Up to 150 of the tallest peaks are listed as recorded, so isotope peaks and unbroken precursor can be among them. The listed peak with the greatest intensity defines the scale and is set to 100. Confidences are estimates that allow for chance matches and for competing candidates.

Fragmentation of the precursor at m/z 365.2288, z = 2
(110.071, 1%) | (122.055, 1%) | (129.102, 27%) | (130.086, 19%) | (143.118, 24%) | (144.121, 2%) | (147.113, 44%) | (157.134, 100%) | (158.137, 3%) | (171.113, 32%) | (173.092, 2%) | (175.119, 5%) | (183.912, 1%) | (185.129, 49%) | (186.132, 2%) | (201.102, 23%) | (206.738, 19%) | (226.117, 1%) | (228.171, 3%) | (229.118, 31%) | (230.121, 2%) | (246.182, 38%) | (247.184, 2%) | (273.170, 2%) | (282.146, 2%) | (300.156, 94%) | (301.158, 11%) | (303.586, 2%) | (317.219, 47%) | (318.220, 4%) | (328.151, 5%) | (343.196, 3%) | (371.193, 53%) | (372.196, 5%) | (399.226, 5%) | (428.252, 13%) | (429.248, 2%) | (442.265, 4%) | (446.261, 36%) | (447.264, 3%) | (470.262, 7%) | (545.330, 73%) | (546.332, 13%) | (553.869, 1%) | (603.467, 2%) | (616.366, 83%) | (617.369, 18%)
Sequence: LAVEAVK
Probability correct: 99%
Alternatives: n/a
Mods: none; Monoisotopic mass: 728.4432 Da; Precursor mass error: -0.3 ppm; Bonds covered: 6 of 6; From protein: Thermosome subunit (PFDSM3638_09940, A0A5C0XS07); Organism: Pyrococcus furiosus; Stretches of unproven order: none
Fragment matches: a2 (157.134), internal AVE (300.156), y6 (616.366), y5 (545.330), internal AVEA (371.193), b2 (185.129), y3 (317.219), y1 (147.113), y2 (246.182), y4 (446.261), internal AV (171.113), internal VE (229.118), y1-H2O (129.102), internal AV-CO (143.118), y1-NH3 (130.086), y6 isotope (617.369), y4-H2O (428.252), y5 isotope (546.332), internal AVE isotope (301.158), internal AVEA isotope (372.196), internal VEAV (399.226), y3 isotope (318.220), a2 isotope (158.137), y4 isotope (447.264), y2-H2O (228.171), internal VE isotope (230.121), internal AV-CO isotope (144.121), y2 isotope (247.184), b2 isotope (186.132), y5^2+ (273.170), internal AVE-H2O (282.146)

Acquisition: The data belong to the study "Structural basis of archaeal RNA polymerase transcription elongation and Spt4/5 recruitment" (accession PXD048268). Species of origin: Pyrococcus furiosus. Experimental condition: strain: HisOnly; material: His-tag affinity eluate from cell lysate; genotype: plasmid expressing 6xHis-tag only; treatment: pulldown bait: His-tag only (control); time: 12 hours growth; medium: half-strength SME with yeast extract, peptone, pyruvate; setting: 95 °C, anaerobic. Digest: trypsin. Spectra from Q Exactive HF.